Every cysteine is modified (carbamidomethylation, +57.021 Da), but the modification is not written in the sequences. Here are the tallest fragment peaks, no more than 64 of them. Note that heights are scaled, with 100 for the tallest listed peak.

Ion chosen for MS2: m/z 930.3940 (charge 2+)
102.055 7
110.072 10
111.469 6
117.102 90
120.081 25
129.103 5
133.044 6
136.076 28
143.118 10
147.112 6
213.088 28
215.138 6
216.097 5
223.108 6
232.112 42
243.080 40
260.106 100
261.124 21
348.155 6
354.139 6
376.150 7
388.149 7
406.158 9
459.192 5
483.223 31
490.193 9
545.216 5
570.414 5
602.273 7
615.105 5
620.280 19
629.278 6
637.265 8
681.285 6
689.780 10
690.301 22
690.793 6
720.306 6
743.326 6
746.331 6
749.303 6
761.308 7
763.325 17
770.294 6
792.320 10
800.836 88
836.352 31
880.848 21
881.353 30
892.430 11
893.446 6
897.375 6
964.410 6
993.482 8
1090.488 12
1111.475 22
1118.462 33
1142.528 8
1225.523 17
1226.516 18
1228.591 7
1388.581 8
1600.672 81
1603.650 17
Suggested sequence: VCPDYNFQSEHPYFG 99%
Modifications: only the fixed ones
Chemical formula: C85H110N20O26S
Explained intensity: 62%
Protein match: Neurexophilin-4 (NXPH4, O95158)
Position in protein: 294-308
Taxon: Homo sapiens
Neutral mass: 1858.773 Da
Peak identities:
102.055 7 immonium E
110.072 10 immonium H
111.469 6 unknown
117.102 90 unknown
120.081 25 immonium F
129.103 5 unknown
133.044 6 immonium C(cam)
136.076 28 immonium Y
143.118 10 unknown
147.112 6 unknown
213.088 28 internal PD
215.138 6 unknown
216.097 5 internal QS
223.108 6 y2
232.112 42 a2
243.080 40 unknown
260.106 100 b2
261.124 21 internal PY
348.155 6 unknown
354.139 6 internal SEH
376.150 7 internal PDY
388.149 7 unknown
406.158 9 unknown
459.192 5 unknown
483.223 31 y4
490.193 9 internal PDYN
545.216 5 unknown
570.414 5 unknown
602.273 7 unknown
615.105 5 unknown
620.280 19 y5
629.278 6 unknown
637.265 8 unknown
681.285 6 unknown
689.780 10 unknown
690.301 22 unknown
690.793 6 unknown
720.306 6 unknown
743.326 6 unknown
746.331 6 unknown
749.303 6 b6
761.308 7 unknown
763.325 17 unknown
770.294 6 unknown
792.320 10 y13-NH3^2+
800.836 88 y13^2+
836.352 31 y7
880.848 21 y14^2+
881.353 30 y14^2+ M+1
892.430 11 unknown
893.446 6 unknown
897.375 6 unknown
964.410 6 y8
993.482 8 unknown
1090.488 12 unknown
1111.475 22 y9
1118.462 33 unknown
1142.528 8 unknown
1225.523 17 y10
1226.516 18 y10 M+1
1228.591 7 unknown
1388.581 8 y11
1600.672 81 y13
1603.650 17 unknown

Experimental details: Taxon: Homo sapiens. Recorded for this sample: material: prostate tissue (FFPE); method: Super-SILAC spike-in, Q Exactive; extract: whole cell protein extract, FASP, SAX fractionated. Peptides were fragmented with HCD.